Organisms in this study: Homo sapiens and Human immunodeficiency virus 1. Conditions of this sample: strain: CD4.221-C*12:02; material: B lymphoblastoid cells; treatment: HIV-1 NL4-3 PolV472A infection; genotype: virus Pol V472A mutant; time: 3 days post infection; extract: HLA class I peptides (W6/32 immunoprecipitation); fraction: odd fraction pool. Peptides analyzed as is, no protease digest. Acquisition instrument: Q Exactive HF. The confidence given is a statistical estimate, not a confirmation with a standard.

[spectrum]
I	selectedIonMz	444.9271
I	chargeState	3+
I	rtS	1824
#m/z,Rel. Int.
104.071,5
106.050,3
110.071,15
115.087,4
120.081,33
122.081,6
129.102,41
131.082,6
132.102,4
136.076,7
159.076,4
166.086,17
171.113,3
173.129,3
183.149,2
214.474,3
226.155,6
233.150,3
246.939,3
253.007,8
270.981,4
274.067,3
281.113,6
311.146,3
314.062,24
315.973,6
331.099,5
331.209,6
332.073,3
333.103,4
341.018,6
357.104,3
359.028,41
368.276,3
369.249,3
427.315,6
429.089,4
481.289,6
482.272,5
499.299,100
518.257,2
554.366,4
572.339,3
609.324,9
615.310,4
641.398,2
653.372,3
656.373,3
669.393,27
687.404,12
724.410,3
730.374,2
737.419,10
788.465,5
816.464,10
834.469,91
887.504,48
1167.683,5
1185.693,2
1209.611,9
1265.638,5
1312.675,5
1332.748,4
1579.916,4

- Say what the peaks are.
  499.30: b4; 834.47: y7; 120.08: b2-NH3^2; 669.39: int(PKKSLD); 166.09: y1; 816.46: y7-H2O; 737.42: y6; 609.32: y5; 281.11: y2; 226.16: int(PK); 481.29: b4-H2O; 1167.68: b10; 482.27: b4-NH3; 554.37: int(PKKSL)

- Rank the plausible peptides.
  RVKDPKKSLDF [99%]

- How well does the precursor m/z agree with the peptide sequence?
  Referenced to the computed m/z of 444.9260, the error is +2.5 ppm.

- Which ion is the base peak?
  The peak at m/z 499.299 is the ion b4, which here means the first 4 residues (RVKD), charge 1+.

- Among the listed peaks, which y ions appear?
  y1, y2, y5, y6 and y7.

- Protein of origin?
  Lactoylglutathione lyase (GLO1, Q04760, Homo sapiens), residues 38 to 48.